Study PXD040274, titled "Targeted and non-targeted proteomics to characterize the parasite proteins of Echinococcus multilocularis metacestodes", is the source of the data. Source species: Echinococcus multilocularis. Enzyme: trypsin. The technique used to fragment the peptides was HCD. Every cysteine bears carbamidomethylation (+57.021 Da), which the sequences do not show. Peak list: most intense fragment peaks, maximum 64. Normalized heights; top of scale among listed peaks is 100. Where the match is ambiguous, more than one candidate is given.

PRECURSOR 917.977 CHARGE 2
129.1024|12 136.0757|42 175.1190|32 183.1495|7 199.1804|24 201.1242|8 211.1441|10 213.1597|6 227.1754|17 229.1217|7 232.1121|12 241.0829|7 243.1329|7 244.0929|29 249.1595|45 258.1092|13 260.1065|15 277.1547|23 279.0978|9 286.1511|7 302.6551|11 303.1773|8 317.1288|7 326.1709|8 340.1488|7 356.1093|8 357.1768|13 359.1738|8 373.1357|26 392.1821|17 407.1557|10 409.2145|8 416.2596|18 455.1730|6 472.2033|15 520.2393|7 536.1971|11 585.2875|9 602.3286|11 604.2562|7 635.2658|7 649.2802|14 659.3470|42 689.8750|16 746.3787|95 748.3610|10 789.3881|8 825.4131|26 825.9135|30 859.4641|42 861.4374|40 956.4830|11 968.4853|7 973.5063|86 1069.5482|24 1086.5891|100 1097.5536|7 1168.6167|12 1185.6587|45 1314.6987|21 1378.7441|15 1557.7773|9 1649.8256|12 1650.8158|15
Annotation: 175.1190 y1+ +R, 303.1773 y2+ +Q, 416.2596 y3+ +L, 602.3286 y5+ +GE, 659.3470 y6+ +G, 746.3787 y7+ +S, 859.4641 y8+ +L, 973.5063 y9+ +N, 1086.5891 y10+ +L, 1185.6587 y11+ +V, 1314.6987 y12+ +E, 1557.7773 y14+ +DQ, 277.1547 b2+ +LY, 392.1821 b3+ +D, 520.2393 b4+ +Q, 649.2802 b5+ +E, 861.4374 b7+ +VL, 286.1511 y2-NH3+, 956.4830 y9-NH3+, 249.1595 a2+, 201.1242 internal-LS, 213.1597 internal-VL, 243.1329 internal-EL, 244.0929 internal-DQ, 258.1092 internal-QE, 279.0978 internal-YD, 357.1768 internal-QEV, 373.1357 internal-DQE, 407.1557 internal-YDQ, 472.2033 internal-DQEV, 536.1971 internal-YDQE, 136.0757 imm Y
Hits: {"LYDQEVLNLSGGELQR via the M+1 peak": "high, 90%"}
Chemical formula: C79H128N22O28; Intensity explained: 70%; Cleavages seen: 13 of 15; Order not fixed by the main ion series: L1-Y2, G12-E13